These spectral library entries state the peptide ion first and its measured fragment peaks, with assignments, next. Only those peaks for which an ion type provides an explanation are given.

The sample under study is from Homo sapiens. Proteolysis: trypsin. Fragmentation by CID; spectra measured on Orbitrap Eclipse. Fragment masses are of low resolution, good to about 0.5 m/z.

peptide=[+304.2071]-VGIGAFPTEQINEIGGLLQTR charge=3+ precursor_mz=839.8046
849.58,100.0 "b6"
1001.32,99.6 "b17++"
744.50,98.5 "y7"
1057.34,98.1 "y20++ or b18++"
887.72,68.2 "b14++"
709.56,66.1 "b11++"
404.28,62.5 "y3 or b1"
517.32,59.9 "y4"
687.42,47.2 "y6"
944.71,44.4 "b16++"
702.46,37.6 "b5"
831.01,35.0 "b13++"
916.28,32.7 "b15++"
1100.64,32.5 "y10"
850.57,31.9 "b6 isotope"
745.48,30.4 "y7 isotope"
1172.43,28.8 "b20++"
857.56,25.0 "y8"
574.44,24.4 "b3"
688.42,22.3 "y6 isotope"
1176.70,18.2 "b9"
986.65,17.8 "y9"
653.04,16.2 "b10++"
1417.85,15.4 "b11"
607.50,14.7 "y11++"
1121.92,14.6 "b19++"
726.53,14.3 "y7-H2O"
1101.63,13.2 "y10 isotope"
630.43,11.9 "y5"
518.30,11.5 "y4 isotope"
669.47,11.4 "y6-H2O"
P(correct): 99%

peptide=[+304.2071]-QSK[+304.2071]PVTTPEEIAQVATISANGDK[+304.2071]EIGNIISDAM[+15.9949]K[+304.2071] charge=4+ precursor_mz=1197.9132
1059.33,100.0 "b14++"
1058.30,71.0 "y14++"
1009.71,61.8 "b13++"
1094.86,60.4 "b15++"
945.75,39.0 "b12++"
910.31,29.3 "b11++"
1145.42,29.1 "b16++"
972.24,23.1 "y12++"
853.67,21.6 "b10++"
871.55,21.0 "y5"
1271.95,20.3 "b19-H2O++"
675.99,16.7 "b7++"
984.55,15.4 "y6"
669.45,13.9 "y3"
1245.17,13.1 "b18++"
1236.44,12.3 "b18-H2O++"
1268.75,11.6 "y9"
1350.86,10.1 "b7"
952.69,9.9 "b3"
1720.12,8.3 "y27++"
1029.72,7.1 "y13++"
1049.68,6.3 "b4"
P(correct): 99%

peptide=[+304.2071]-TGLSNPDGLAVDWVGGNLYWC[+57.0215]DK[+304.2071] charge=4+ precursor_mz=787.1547
708.96,100.0 "y9++"
548.40,99.4 "a3"
865.55,62.0 "b14++"
1117.78,53.1 "b19++"
726.46,47.2 "y3"
958.75,44.9 "y13++"
451.35,39.8 "y1"
851.72,35.3 "y11++"
758.50,34.3 "y10++"
909.32,32.7 "y12++"
894.17,32.1 "b15++"
566.38,30.9 "y2"
1036.00,29.2 "b18++"
680.34,29.0 "y8++"
665.36,27.9 "b11++"
815.83,24.6 "b13++"
912.47,21.5 "y4"
1108.84,18.4 "b19-H2O++"
1210.83,15.3 "b20++"
723.02,14.2 "b12++"
P(correct): 99%